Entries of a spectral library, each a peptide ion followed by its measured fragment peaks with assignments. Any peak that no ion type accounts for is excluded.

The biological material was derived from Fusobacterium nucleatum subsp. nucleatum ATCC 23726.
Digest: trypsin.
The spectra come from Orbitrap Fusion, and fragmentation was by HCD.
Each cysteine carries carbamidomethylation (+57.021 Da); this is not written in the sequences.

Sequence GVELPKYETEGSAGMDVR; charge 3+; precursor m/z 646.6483
157.097	48	b2+
175.119	31	y1+
258.145	15	a3+
274.188	100	y2+
286.140	34	b3+
389.217	16	y3+
577.278	55	y5+
648.315	25	y6+
735.348	17	y7+
770.368	16	y14++
792.369	46	y8+
899.452	14	b8-NH3+
921.419	33	y9+
999.522	29	b9-H2O+
1022.460	12	y10+
1314.563	18	y12+
Probability: 99%